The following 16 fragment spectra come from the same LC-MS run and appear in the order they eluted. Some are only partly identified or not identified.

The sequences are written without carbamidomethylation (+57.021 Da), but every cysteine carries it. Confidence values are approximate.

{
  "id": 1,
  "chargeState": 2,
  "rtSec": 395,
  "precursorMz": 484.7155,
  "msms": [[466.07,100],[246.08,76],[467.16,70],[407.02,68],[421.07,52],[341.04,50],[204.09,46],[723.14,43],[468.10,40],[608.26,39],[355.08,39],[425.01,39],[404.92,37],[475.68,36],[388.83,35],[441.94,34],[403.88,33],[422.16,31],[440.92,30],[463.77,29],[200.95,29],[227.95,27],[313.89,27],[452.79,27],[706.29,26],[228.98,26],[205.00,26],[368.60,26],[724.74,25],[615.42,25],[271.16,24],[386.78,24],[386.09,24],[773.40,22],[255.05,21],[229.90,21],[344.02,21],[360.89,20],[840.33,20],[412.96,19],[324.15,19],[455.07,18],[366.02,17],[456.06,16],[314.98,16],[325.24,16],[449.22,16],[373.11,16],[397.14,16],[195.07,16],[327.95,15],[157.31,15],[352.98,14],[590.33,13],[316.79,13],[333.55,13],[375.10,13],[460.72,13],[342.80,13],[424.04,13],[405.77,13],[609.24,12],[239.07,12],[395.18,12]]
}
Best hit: MNDEM[+15.9949]KGK
Assignment confidence: 90%
Mods: oxidation on M5 | Matched intensity: 20% | Precursor neutral mass: 967.416 Da | Order taken from the database: M1-N2, E4-K6, G7-K8
Fragment annotation: {"204.09": "y2", "608.26": "y5", "723.14": "y6", "246.08": "b2", "360.89": "b3", "706.29": "y6-NH3", "227.95": "b2-H2O", "344.02": "b3-NH3", "475.68": "precursor-H2O++", "609.24": "y5 M+1"}

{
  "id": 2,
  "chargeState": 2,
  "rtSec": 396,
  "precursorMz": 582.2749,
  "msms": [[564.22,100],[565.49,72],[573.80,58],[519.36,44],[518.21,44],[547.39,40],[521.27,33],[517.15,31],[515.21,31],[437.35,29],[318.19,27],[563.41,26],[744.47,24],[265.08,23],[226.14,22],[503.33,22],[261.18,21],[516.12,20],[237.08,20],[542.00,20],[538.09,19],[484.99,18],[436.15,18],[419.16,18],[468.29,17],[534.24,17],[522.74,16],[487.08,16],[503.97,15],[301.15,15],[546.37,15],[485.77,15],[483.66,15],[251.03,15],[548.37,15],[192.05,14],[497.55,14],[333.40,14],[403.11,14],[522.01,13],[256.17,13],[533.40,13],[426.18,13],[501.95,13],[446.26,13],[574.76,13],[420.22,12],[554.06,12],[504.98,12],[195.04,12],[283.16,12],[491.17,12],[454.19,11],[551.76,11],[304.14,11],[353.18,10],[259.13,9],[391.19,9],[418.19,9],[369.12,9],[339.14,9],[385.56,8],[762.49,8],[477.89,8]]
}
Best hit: QGSM[+15.9949]PEDQKK
Assignment confidence: 90%
Mods: oxidation on M4 | Matched intensity: 10% | Precursor neutral mass: 1162.535 Da | Order taken from the database: Q1-M4, D7-K10
Fragment annotation: {"518.21": "y4", "744.47": "y6", "517.15": "b5", "256.17": "b3-NH3", "403.11": "b4-NH3 or y3"}

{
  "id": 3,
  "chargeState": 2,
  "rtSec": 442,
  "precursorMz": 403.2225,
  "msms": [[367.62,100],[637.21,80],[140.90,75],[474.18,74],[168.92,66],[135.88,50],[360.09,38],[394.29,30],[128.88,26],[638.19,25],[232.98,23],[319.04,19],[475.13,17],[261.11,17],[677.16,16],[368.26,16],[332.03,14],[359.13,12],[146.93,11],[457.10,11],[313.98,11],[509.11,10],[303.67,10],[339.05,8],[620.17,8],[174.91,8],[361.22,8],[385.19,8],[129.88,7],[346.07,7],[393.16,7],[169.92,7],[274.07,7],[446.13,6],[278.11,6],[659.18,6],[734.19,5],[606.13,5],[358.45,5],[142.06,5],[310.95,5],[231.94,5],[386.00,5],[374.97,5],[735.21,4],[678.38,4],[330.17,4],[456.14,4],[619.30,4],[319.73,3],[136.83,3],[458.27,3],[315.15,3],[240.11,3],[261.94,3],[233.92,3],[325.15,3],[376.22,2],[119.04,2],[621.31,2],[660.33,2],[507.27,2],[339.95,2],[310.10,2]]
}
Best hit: APYNGRK
Assignment confidence: 99%
Mods: none | Matched intensity: 73% | Precursor neutral mass: 804.430 Da | Order taken from the database: G5-R6
Fragment annotation: {"146.93": "y1", "360.09": "y3", "474.18": "y4", "637.21": "y5", "319.04": "y5++", "734.19": "y6", "367.62": "y6++", "168.92": "b2", "332.03": "b3", "446.13": "b4", "659.18": "b6", "128.88": "y1-H2O", "456.14": "y4-H2O", "457.10": "y4-NH3", "620.17": "y5-NH3", "313.98": "b3-H2O", "140.90": "a2", "394.29": "precursor-H2O++", "135.88": "immonium Y", "361.22": "y3 M+1", "458.27": "y4-NH3 M+1", "475.13": "y4 M+1", "621.31": "y5-NH3 M+1", "638.19": "y5 M+1", "660.33": "b6 M+1"}

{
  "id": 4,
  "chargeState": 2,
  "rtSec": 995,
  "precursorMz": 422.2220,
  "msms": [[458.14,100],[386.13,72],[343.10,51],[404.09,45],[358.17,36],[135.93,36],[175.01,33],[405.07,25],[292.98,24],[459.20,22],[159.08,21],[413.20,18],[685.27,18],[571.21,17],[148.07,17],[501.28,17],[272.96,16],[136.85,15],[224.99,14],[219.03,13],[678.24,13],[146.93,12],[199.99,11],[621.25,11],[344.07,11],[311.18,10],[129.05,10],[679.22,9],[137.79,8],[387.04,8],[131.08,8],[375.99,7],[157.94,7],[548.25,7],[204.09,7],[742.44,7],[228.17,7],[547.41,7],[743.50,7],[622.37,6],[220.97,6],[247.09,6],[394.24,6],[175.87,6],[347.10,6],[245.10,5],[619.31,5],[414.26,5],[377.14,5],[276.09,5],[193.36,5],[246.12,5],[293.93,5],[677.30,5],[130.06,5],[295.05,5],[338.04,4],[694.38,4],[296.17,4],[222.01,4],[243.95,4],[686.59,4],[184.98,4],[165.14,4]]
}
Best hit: ASNIDPAR
Assignment confidence: 99%
Mods: none | Matched intensity: 45% | Precursor neutral mass: 842.429 Da | Order taken from the database: A1-S2, P6-A7
Fragment annotation: {"175.01": "y1", "343.10": "y3", "458.14": "y4", "571.21": "y5", "685.27": "y6", "159.08": "b2", "272.96": "b3", "386.13": "b4", "501.28": "b5", "131.08": "a2", "245.10": "a3", "413.20": "precursor-H2O++", "387.04": "b4 M+1", "459.20": "y4 M+1"}

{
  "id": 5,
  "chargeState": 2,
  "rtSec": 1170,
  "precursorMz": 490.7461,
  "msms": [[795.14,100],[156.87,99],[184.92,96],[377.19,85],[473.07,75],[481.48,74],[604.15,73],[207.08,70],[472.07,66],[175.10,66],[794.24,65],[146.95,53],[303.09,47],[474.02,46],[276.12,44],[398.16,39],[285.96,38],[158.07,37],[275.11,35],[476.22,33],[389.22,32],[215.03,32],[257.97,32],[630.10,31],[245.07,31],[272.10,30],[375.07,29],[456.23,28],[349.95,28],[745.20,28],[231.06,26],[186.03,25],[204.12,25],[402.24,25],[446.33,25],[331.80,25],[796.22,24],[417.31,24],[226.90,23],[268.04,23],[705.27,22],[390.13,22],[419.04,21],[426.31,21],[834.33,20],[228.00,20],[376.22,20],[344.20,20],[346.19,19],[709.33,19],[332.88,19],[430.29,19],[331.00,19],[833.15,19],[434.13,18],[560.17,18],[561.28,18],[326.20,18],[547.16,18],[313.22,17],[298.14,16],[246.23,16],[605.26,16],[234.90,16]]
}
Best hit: GAFTGASANGK
Assignment confidence: 99%
Mods: none | Matched intensity: 25% | Precursor neutral mass: 979.478 Da | Order taken from the database: G1-F3, A8-N9
Fragment annotation: {"146.95": "y1", "204.12": "y2", "389.22": "y4", "476.22": "y5", "547.16": "y6", "604.15": "y7", "303.09": "y7++", "705.27": "y8", "276.12": "b3", "377.19": "b4", "434.13": "b5", "834.33": "b10", "481.48": "precursor-H2O++", "605.26": "y7 M+1"}

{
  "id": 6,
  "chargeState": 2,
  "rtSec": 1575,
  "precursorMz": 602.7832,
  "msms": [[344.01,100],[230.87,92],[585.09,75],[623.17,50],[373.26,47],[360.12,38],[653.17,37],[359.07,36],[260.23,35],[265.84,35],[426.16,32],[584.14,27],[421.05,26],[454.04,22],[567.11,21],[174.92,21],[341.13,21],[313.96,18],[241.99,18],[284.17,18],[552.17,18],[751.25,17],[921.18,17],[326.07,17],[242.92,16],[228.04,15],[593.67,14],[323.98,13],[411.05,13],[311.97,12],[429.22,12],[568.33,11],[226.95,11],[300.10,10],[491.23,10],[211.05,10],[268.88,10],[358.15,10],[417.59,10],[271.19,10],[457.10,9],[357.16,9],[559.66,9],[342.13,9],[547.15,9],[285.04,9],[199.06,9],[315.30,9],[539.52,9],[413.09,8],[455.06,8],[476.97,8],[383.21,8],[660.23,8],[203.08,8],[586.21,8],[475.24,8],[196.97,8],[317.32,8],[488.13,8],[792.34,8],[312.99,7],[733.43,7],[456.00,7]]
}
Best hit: [-17.0265]-QNDLQAMHHK
Assignment confidence: 99%
Mods: cyclisation to pyroglutamate on the N-terminus | Matched intensity: 21% | Precursor neutral mass: 1203.552 Da | Order taken from the database: N2-D3, H9-K10
Fragment annotation: {"284.17": "y2", "421.05": "y3", "552.17": "y4", "623.17": "y5", "751.25": "y6", "547.15": "y9++", "341.13": "b3", "454.04": "b4", "653.17": "b6", "323.98": "b3-NH3", "593.67": "precursor-H2O++", "455.06": "b4 M+1"}

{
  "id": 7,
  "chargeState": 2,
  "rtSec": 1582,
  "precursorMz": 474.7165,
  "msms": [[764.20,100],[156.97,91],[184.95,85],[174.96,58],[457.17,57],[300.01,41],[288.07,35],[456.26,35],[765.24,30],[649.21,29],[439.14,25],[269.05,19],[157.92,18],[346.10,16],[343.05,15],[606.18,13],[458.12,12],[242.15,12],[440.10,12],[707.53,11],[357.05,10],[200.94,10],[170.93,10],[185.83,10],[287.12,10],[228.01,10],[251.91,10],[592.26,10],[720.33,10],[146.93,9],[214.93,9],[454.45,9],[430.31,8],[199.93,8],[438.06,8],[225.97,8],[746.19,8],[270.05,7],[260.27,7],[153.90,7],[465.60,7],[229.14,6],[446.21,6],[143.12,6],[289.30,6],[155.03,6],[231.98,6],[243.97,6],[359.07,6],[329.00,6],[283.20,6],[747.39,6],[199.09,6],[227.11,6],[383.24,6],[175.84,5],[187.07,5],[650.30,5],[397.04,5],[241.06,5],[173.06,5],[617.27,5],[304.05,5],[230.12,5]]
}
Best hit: ALDGDMNGR
Assignment confidence: 99%
Mods: none | Matched intensity: 51% | Precursor neutral mass: 947.418 Da | Order taken from the database: D5-M6
Fragment annotation: {"174.96": "y1", "231.98": "y2", "346.10": "y3", "592.26": "y5", "649.21": "y6", "764.20": "y7", "439.14": "y8++", "184.95": "b2", "300.01": "b3", "357.05": "b4", "214.93": "y2-NH3", "156.97": "a2", "465.60": "precursor-H2O++", "650.30": "y6 M+1", "765.24": "y7 M+1"}

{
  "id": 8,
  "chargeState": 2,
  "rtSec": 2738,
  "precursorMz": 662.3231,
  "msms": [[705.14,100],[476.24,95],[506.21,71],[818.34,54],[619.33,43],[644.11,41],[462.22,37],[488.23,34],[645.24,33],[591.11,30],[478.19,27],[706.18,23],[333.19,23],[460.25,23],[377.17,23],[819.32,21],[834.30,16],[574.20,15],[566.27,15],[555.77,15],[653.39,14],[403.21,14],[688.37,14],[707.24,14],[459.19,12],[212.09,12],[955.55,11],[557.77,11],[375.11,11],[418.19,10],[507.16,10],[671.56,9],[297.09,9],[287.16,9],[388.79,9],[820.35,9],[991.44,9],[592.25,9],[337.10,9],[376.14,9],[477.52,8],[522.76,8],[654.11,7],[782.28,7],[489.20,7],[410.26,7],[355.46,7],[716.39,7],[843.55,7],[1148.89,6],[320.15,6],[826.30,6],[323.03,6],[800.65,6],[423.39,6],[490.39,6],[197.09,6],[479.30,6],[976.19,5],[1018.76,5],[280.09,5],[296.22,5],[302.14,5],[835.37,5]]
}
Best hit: [-17.0265]-QVASHINEETGR
Assignment confidence: 99%
Mods: cyclisation to pyroglutamate on the N-terminus | Matched intensity: 50% | Precursor neutral mass: 1322.632 Da | Order taken from the database: Q1-V2, A3-S4, T10-R12
Fragment annotation: {"333.19": "y3", "462.22": "y4", "591.11": "y5", "705.14": "y6", "818.34": "y7", "955.55": "y8", "557.77": "y10++", "506.21": "b5", "619.33": "b6", "991.44": "b9", "574.20": "y5-NH3", "488.23": "b5-H2O", "716.39": "b7-NH3", "478.19": "a5 or y8++", "653.39": "precursor-H2O++", "507.16": "b5 M+1", "592.25": "y5 M+1", "706.18": "y6 M+1", "819.32": "y7 M+1"}

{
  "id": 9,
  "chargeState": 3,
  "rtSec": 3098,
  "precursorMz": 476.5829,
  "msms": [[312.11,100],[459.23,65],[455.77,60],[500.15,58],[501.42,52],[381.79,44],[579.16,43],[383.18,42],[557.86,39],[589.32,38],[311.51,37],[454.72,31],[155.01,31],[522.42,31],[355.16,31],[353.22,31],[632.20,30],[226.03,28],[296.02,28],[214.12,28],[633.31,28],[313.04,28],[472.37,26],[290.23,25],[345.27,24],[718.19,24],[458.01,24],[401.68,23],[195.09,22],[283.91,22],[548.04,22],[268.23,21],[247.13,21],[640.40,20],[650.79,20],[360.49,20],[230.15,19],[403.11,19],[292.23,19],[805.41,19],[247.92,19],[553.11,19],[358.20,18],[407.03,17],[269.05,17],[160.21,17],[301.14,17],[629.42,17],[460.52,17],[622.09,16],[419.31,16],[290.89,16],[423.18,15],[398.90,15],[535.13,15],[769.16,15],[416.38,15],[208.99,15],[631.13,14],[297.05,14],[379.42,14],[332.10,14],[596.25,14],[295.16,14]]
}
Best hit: DPANHSPLIVLDH
Assignment confidence: 90%
Mods: none | Matched intensity: 16% | Precursor neutral mass: 1426.727 Da | Order taken from the database: D1-H5, I9-L11, D12-H13
Fragment annotation: {"596.25": "y5", "355.16": "y6++", "535.13": "b5", "268.23": "b5++", "312.11": "b6++", "360.49": "b7++", "579.16": "b11++", "195.09": "b2-H2O"}

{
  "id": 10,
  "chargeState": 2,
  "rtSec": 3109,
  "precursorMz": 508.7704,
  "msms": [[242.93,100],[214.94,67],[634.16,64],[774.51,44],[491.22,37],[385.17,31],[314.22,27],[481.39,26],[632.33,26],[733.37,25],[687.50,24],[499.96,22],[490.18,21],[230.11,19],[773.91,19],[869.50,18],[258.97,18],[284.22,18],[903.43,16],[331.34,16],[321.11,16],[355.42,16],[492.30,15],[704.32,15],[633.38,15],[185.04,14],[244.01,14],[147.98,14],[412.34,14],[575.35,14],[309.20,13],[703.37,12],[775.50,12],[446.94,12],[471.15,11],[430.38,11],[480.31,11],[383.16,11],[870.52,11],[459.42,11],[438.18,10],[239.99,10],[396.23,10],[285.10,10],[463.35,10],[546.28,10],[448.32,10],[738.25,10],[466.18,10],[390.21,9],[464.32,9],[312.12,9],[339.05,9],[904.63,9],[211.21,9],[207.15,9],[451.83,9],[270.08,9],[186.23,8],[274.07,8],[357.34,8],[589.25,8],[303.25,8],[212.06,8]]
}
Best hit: LEAENEALK
Assignment confidence: 98%
Mods: none | Matched intensity: 29% | Precursor neutral mass: 1015.526 Da | Order taken from the database: E4-E6, A7-K9
Fragment annotation: {"331.34": "y3", "703.37": "y6", "774.51": "y7", "903.43": "y8", "242.93": "b2", "314.22": "b3", "214.94": "a2", "499.96": "precursor-H2O++", "775.50": "y7 M+1", "904.63": "y8 M+1"}

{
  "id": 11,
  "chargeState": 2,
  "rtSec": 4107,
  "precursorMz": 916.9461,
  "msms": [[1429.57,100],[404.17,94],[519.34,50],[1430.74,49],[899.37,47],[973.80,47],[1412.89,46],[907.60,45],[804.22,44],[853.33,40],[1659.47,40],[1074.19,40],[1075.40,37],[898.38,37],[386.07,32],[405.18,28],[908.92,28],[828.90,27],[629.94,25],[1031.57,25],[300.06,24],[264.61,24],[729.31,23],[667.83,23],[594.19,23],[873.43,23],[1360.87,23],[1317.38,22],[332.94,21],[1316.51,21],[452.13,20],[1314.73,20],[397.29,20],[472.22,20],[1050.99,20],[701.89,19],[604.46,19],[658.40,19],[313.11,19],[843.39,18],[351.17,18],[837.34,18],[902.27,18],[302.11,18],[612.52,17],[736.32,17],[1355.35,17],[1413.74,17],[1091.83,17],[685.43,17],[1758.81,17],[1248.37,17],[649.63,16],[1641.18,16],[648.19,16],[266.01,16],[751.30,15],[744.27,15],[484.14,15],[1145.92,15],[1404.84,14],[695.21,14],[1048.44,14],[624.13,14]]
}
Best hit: NGQLSELTGEERDAASR
Assignment confidence: 90%
Mods: none | Matched intensity: 30% | Precursor neutral mass: 1831.878 Da | Order taken from the database: N1-Q3, L4-T8, G9-E10, E11-R12, A14-R17
Fragment annotation: {"404.17": "y4", "519.34": "y5", "804.22": "y7", "300.06": "b3", "843.39": "b8", "1429.57": "b13", "1316.51": "y12-NH3", "701.89": "y13-H2O++", "472.22": "a5", "907.60": "precursor-H2O++", "405.18": "y4 M+1", "1430.74": "b13 M+1"}

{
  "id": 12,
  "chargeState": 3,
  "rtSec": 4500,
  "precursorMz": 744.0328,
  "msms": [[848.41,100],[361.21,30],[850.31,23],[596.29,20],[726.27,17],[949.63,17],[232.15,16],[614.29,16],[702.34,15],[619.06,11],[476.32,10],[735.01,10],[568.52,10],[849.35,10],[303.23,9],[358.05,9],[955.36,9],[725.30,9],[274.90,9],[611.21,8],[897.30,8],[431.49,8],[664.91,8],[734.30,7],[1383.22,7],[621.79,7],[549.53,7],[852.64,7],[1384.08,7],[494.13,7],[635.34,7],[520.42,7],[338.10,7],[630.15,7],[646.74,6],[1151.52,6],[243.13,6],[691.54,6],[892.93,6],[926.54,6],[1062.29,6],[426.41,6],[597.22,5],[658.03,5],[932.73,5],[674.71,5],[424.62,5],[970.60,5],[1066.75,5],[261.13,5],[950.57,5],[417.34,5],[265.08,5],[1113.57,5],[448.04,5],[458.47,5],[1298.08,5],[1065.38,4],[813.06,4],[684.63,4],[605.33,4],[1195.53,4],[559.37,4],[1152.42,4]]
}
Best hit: VKAQGNMPAYGYTPPYTDGAK as its M+1 isotope
Assignment confidence: 85%
Alternatives: something else (15%)
Mods: none | Matched intensity: 33% | Precursor neutral mass: 2229.077 Da (M+1 peak) | Order taken from the database: K2-P8, Y10-G11, P14-D18, G19-K21
Fragment annotation: {"274.90": "y3", "848.41": "y8", "424.62": "y8++", "949.63": "y9", "702.34": "y13++", "1065.38": "y20++", "897.30": "b9", "559.37": "b11++", "691.54": "b13++", "734.30": "y7-NH3", "1151.52": "y11-H2O", "849.35": "y8 M+1", "950.57": "y9 M+1", "1152.42": "y11-H2O M+1"}

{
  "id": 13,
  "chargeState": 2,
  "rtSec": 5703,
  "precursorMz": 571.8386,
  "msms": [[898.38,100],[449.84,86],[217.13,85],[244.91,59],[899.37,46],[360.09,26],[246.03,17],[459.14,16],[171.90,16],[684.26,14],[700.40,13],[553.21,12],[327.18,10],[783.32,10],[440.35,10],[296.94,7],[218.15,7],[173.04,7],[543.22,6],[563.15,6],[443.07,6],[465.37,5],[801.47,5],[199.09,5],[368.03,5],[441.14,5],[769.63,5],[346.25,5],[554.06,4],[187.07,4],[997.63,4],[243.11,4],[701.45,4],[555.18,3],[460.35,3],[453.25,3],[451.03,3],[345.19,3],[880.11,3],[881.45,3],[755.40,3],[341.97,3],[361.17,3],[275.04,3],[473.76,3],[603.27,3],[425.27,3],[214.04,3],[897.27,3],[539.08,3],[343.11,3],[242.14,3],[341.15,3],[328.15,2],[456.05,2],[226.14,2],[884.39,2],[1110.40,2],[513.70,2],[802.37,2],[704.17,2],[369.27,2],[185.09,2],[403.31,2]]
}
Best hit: MLPTQLVNVK
Assignment confidence: 99%
Mods: none | Matched intensity: 74% | Precursor neutral mass: 1141.663 Da | Order taken from the database: M1-L2, Q5-L6, V9-K10
Fragment annotation: {"246.03": "y2", "360.09": "y3", "459.14": "y4", "700.40": "y6", "801.47": "y7", "898.38": "y8", "449.84": "y8++", "244.91": "b2", "341.97": "b3", "443.07": "b4", "684.26": "b6", "783.32": "b7", "897.27": "b8", "881.45": "y8-NH3", "553.21": "b5-H2O", "217.13": "a2", "361.17": "y3 M+1", "701.45": "y6 M+1", "802.37": "y7 M+1", "899.37": "y8 M+1"}

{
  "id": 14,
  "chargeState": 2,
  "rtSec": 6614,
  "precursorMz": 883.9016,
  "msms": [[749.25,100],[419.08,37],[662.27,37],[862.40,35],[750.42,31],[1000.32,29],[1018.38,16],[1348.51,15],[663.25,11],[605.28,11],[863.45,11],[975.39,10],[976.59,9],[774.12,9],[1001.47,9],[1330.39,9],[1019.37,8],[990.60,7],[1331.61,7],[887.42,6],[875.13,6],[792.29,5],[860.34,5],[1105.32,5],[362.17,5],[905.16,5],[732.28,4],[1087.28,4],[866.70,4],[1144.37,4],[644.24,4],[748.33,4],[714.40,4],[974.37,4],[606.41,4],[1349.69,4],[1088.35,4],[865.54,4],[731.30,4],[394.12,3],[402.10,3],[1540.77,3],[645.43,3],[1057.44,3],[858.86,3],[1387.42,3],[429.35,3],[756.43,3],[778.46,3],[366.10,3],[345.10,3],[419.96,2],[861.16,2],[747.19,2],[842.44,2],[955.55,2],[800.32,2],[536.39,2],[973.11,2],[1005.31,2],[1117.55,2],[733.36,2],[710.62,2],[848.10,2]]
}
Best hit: NVNMM[+15.9949]EVAIDEACVR
Assignment confidence: 50%
Alternatives: NVNM[+15.9949]MEVAIDEACVR (10%); something else (40%)
Precursor neutral mass: 1765.789 Da
Fragment annotation under the best match: {"749.25": "y6", "862.40": "y7", "905.16": "b8", "1018.38": "b9", "731.30": "y6-H2O", "732.28": "y6-NH3", "887.42": "b8-H2O", "1000.32": "b9-H2O", "733.36": "y6-NH3 M+1", "750.42": "y6 M+1", "863.45": "y7 M+1", "1019.37": "b9 M+1"}

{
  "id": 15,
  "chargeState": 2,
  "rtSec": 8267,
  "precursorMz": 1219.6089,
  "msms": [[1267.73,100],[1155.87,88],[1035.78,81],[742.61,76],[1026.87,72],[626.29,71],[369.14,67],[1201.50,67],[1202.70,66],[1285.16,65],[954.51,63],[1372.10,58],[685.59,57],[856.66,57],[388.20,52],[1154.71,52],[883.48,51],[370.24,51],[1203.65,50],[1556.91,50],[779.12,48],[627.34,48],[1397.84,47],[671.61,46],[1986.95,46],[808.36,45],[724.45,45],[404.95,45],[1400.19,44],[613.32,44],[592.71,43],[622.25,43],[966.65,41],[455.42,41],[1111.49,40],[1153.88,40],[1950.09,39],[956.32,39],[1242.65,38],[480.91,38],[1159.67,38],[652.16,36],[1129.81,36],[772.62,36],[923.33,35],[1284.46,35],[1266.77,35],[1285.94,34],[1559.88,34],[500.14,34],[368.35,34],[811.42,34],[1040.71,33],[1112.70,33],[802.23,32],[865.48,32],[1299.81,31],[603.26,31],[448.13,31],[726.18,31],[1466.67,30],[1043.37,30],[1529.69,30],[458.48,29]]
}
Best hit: [-17.0265]-QEQQEQEAAELQAVTAIAEGRR
Assignment confidence: 90%
Mods: cyclisation to pyroglutamate on the N-terminus | Matched intensity: 22% | Precursor neutral mass: 2437.203 Da | Order taken from the database: Q1-Q3, Q4-E5, Q6-E7, A9-E10, Q12-A13, V14-T15, A16-E19, G20-R22
Fragment annotation: {"388.20": "y3", "772.62": "y7", "1035.78": "y19++", "369.14": "b3", "626.29": "b5", "883.48": "b7", "954.51": "b8", "1154.71": "b10", "1267.73": "b11", "1466.67": "b13", "865.48": "b7-H2O"}

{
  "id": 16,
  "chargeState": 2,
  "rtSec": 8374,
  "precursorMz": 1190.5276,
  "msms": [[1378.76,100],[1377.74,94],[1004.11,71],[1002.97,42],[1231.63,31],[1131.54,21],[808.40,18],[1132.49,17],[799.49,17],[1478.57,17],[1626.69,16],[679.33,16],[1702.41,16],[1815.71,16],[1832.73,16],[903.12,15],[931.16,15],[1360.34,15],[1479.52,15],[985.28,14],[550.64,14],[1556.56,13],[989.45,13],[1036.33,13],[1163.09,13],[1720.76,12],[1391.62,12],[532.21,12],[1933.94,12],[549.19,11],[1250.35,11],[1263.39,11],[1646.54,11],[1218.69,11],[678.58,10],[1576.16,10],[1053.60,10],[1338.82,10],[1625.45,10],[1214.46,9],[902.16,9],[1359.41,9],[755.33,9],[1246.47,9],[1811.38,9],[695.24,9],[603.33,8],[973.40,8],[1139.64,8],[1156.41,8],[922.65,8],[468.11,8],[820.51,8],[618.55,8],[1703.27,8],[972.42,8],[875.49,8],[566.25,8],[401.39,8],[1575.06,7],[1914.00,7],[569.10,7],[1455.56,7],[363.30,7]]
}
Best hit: [-17.0265]-QKLDTWFSEMQPVEETQDGE
Assignment confidence: 90%
Mods: cyclisation to pyroglutamate on the N-terminus | Matched intensity: 40% | Precursor neutral mass: 2379.041 Da | Order taken from the database: Q1-D4, E9-M10, P12-E15, T16-E20
Fragment annotation: {"549.19": "y5", "1131.54": "y10", "1391.62": "y12", "1478.57": "y13", "1625.45": "y14", "468.11": "b4", "569.10": "b5", "755.33": "b6", "989.45": "b8", "1377.74": "b11", "532.21": "y5-NH3", "972.42": "b8-NH3", "1231.63": "b10-H2O", "1556.56": "b13-NH3", "1132.49": "y10 M+1", "1378.76": "b11 M+1", "1479.52": "y13 M+1"}

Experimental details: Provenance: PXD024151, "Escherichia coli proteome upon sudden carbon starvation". Source species: Escherichia coli. The study compares the proteome of Escherichia coli in exponential growth in LB with cells that were suddenly shifted to carbon-free M9 salts for 4 hours. Each condition has two biological replicates, analysed label-free. The sample: material: cells. Digestion protease: trypsin. Acquired on LTQ Orbitrap Elite with CID. Fragments were measured at unit resolution, so match them within 0.5 m/z.